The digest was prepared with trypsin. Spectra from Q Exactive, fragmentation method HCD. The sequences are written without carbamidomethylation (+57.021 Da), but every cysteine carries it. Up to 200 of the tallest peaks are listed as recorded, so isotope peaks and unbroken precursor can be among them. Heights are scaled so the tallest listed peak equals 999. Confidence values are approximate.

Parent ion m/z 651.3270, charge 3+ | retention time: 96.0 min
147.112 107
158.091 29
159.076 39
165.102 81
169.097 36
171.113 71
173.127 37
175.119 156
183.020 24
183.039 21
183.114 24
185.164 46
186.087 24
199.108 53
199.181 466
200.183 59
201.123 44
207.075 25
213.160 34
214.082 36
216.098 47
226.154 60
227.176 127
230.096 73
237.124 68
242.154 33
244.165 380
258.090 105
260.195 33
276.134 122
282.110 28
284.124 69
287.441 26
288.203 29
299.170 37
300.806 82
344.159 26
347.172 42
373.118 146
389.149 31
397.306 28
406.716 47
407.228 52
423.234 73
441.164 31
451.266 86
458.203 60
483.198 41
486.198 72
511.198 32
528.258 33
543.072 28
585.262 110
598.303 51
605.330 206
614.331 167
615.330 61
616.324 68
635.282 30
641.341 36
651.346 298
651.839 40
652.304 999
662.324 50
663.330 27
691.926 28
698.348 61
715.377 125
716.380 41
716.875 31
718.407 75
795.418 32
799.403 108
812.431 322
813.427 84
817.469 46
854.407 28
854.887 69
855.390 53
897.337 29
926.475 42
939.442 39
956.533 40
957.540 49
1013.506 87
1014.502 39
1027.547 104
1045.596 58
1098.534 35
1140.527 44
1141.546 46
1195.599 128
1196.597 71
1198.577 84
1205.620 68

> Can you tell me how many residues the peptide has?
16 residues.

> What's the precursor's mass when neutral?
First m/z − 1.00728, then × 3: 1950.959 Da.

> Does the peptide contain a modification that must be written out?
No, none.

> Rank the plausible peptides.
LLQFDHGQSNPTYYIR [very strong, 99%]

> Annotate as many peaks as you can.
- a2, 199.181
- y6, 812.431
- y4, 614.331
- y1, 175.119
- b2, 227.176
- y5, 715.377
- y8, 1013.506
- y3, 451.266
- y6 iso1, 813.427
- y10, 1198.577
- y14-NH3(2+), 854.887
- y4 iso1, 615.330
- y5-NH3, 698.348
- a2 iso1, 200.183
- y14-NH3(2+) iso1, 855.390
- y6(2+), 406.716
- y7, 926.475
- y5 iso1, 716.380
- y8 iso1, 1014.502
- y2, 288.203
- y1-NH3, 158.091
- y14-H2O(2+), 854.407